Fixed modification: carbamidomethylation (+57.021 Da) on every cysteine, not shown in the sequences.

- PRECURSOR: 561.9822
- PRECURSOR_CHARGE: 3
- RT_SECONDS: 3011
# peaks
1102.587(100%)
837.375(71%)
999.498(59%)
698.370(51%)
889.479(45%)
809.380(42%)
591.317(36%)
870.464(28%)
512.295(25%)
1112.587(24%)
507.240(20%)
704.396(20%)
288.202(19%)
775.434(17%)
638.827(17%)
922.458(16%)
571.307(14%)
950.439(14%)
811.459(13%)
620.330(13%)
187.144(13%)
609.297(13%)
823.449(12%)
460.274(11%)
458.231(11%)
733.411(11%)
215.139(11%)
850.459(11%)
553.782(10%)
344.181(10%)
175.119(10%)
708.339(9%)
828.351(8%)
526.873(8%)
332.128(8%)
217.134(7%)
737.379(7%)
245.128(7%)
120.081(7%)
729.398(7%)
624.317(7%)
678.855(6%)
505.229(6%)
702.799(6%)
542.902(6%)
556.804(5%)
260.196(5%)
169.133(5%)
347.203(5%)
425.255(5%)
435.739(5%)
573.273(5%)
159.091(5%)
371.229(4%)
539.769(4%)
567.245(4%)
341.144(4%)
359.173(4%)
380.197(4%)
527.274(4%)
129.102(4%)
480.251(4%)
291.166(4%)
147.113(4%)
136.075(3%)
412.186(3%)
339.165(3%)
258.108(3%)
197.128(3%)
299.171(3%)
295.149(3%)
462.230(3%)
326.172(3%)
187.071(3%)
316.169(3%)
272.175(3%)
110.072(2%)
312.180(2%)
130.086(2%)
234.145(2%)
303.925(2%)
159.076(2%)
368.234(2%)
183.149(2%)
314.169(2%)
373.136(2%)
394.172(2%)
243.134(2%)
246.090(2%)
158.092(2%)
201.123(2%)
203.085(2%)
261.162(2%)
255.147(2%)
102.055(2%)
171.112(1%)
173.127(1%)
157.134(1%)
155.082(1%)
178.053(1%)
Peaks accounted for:
imm. E	102.055
imm. H	110.072
imm. F	120.081
y1-18	129.102
y1-17	130.086
y1	147.113
y2	234.145
y3	291.166
y8^2	435.739
y5	507.240
y10^2	556.804
y6	620.330
y12^2	678.855
y13^2	729.398
y7	733.411
y8	870.464
y9	999.498
y10	1112.587
Best match: LLTPFLEHLISEGSK
Confidence: 99%
Modifications: none; Calculated mass: 1682.9243 Da; Mass error: +0.3 ppm; Matched intensity: 20%; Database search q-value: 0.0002; Source protein: Clathrin heavy chain (PPAR00522_LOCUS12783, A0A7S0V4E8); Residues: 863-877; Measured neutral mass: 1682.925 Da; Order taken from the database: P4-F5, S11-E12
Another precursor seems to contribute: TLEINPENAIMAELK, 3+, precursor 562.63. Ions: b2 215.139, y2 260.196, b3 344.181, y4 460.274, b5 571.307, y5 591.317, y6 704.396, y7 775.434, y8 889.479

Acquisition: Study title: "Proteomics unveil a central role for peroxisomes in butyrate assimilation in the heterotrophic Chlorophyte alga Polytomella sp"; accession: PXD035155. Taxonomy: Polytomella sp. SAG 198.80. Sample details: strain: SAG 198.80; material: cells; medium: HAP medium with acetate (1 gC/L); time: exponential growth phase. Digest: trypsin. Tandem mass spectra were obtained on Q Exactive HF.